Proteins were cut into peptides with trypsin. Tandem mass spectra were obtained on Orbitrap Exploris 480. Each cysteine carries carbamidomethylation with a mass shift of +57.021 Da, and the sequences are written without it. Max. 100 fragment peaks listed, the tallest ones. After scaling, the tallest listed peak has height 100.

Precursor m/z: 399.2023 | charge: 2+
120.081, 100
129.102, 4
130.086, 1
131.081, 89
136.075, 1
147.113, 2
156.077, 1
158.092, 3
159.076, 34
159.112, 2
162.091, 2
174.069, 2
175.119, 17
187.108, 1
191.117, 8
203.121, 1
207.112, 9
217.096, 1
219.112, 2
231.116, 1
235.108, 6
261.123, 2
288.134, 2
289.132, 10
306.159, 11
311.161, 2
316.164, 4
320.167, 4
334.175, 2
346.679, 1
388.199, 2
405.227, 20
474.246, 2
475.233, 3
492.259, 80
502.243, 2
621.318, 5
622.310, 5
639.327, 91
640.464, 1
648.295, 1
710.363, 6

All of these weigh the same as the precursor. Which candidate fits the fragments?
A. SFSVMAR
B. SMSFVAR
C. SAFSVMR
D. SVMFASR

Answer: C
The b and y ions that match come to 3 for A, 2 for B, 8 for C and 3 for D.

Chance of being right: 99%
Interpreted peaks: 120.081 [imm. F]; 639.327 [y(5)]; 131.081 [a(2)]; 492.259 [y(4)]; 159.076 [b(2)]; 405.227 [y(3)]; 175.119 [y(1)]; 306.159 [y(2)]; 289.132 [y(2)-NH3]; 207.112 [FS-CO internal]; 191.117 [AF-CO internal]; 235.108 [FS internal]; 710.363 [y(6)]; 621.318 [y(5)-H2O]; 320.167 [y(5)++]; 316.164 [FSV-H2O internal]; 475.233 [y(4)-NH3]; 158.092 [y(1)-NH3]; 388.199 [y(3)-NH3]; 311.161 [y(5)-H2O++]; 219.112 [AF internal]; 159.112 [SV-CO internal]; 334.175 [FSV internal]; 288.134 [b(3)-H2O]; 474.246 [y(4)-H2O]; 231.116 [VM internal]; 187.108 [SV internal]; 346.679 [y(6)-H2O++]; 217.096 [FS-H2O internal]; 203.121 [VM-CO internal]